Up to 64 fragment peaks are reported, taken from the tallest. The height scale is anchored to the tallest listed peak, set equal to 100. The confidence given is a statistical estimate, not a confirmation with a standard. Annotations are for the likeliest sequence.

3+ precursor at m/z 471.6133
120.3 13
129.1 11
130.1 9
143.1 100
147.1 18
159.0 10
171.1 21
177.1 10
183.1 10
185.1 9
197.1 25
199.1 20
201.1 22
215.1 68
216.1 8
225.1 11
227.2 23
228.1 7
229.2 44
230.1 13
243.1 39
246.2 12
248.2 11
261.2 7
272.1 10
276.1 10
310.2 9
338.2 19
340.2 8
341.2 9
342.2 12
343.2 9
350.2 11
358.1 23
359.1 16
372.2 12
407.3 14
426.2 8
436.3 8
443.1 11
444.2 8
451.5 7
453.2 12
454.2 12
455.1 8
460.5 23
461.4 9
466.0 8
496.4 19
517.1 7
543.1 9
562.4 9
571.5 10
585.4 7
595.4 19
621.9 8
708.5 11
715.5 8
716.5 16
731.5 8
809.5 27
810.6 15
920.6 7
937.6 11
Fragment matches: 143.1 [a2] | 147.1 [y1] | 171.1 [b2] | 229.2 [y2-NH3] | 246.2 [y2] | 272.1 [b3] | 341.2 [y3-H2O] | 496.4 [y4] | 543.1 [y9++] | 571.5 [y10++] | 595.4 [y5] | 621.9 [y11++] | 708.5 [y6] | 809.5 [y7] | 810.6 [y7 13C] | 920.6 [y8-NH3] | 937.6 [y8]
Rank 1: GITGFQTLVHLVK (firm)
Error: -0.5 ppm; Bonds covered: 10 of 12; Source protein: Proton-coupled amino acid transporter 2 (Slc36a2, Q8BHK3); Species: Mus musculus; Observed mass: 1411.818 Da

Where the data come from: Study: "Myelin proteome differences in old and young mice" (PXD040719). The sample was obtained from Mus musculus. Sample conditions: strain: C57BL/6J; material: sciatic nerve myelin fraction (pooled nerves); extract: myelin isolated by sucrose gradient ultracentrifugation. Enzymatic digestion was performed using trypsin. The mass spectrometer used was Orbitrap Fusion Lumos, with HCD as the fragmentation method. Fragments were measured at unit resolution, so match them within 0.5 m/z.